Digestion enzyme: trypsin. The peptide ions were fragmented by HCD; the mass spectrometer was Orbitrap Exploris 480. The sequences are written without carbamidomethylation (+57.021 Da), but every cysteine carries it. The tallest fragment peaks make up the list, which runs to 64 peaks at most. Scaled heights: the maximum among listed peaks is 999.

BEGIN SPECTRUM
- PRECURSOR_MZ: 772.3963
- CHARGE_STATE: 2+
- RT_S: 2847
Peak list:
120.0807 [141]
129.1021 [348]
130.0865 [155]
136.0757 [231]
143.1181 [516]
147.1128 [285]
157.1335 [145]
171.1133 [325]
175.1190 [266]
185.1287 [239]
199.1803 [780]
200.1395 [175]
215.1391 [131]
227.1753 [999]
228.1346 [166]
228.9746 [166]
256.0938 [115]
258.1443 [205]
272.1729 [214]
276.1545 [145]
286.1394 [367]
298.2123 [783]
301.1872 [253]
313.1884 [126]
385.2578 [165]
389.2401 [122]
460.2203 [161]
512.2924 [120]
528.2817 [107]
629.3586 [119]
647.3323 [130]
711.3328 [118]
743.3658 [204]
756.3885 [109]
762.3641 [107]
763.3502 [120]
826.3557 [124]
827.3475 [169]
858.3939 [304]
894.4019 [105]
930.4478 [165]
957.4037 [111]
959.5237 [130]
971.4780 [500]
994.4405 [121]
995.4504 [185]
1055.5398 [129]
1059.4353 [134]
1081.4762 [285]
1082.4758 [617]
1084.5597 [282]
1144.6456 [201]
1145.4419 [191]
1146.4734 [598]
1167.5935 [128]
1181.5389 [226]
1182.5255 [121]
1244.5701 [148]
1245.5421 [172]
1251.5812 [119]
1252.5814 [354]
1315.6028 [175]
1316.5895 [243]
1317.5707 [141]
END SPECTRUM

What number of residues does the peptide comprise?
Its length is 13 residues.

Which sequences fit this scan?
{"LAQM(ox)ILDNEDLPR": 0.99}

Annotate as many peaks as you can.
157.1335 = a2 | 175.1190 = y1 | 185.1287 = b2 | 272.1729 = y2 | 313.1884 = b3 | 385.2578 = y3 | 460.2203 = b4 | 743.3658 = y6 | 858.3939 = y7 | 971.4780 = y8 | 1084.5597 = y9 | 1167.5935 = y10-CH4SO

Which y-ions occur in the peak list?
y1, y2, y3, y6, y7, y8 and y9.

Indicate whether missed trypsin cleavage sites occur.
There are none.

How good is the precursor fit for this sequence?
Referenced to the computed m/z of 772.3929, the error is +4.4 ppm.